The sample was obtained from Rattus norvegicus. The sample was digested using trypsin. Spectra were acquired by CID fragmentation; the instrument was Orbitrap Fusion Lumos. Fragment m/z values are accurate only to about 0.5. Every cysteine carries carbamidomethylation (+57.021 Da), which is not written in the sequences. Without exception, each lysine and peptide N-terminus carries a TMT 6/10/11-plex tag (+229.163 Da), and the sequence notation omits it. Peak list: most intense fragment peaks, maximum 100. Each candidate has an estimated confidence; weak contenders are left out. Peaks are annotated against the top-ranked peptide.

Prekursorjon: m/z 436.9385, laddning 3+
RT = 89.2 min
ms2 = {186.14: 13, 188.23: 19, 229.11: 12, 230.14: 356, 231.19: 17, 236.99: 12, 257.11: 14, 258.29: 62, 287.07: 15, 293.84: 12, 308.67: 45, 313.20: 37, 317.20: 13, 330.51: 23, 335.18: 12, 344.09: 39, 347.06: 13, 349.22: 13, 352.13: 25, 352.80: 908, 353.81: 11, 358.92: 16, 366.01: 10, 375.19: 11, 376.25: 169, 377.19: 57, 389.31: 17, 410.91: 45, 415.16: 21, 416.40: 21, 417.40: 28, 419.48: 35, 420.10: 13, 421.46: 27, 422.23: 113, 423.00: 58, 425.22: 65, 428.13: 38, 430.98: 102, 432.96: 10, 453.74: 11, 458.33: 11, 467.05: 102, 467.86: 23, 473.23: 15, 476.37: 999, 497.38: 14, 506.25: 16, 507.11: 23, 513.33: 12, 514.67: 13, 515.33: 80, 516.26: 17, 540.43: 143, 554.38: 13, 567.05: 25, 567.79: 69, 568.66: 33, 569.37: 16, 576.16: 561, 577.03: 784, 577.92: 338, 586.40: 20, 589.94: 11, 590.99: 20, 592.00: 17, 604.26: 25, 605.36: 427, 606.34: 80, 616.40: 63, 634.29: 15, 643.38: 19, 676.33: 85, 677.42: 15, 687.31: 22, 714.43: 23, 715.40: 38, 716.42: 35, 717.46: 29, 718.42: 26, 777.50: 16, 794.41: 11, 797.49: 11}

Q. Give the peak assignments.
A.
376.25: y1 +K
352.80: y4++ +ATR
417.40: y5++ +E
467.05: y6++ +V
476.37: b2 +FV
605.36: b3 +E
676.33: b4 +A
515.33: y2-NH3
616.40: y3-NH3
430.98: precursor-H2O+++
516.26: y2-NH3 isotope
606.34: b3 isotope
677.42: b4 isotope

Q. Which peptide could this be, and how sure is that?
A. FVEATRK
Probability: 0.99

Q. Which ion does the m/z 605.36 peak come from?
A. m/z 605.36 is assigned as b3, that is, the first 3 residues (FVE), charge 1+.

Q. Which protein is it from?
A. 2-aminomuconic semialdehyde dehydrogenase (Aldh8a1, D3ZXY4), residues 307 to 313 (other genes whose proteins hold it: 1).

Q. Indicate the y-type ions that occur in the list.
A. y1, y4, y5 and y6.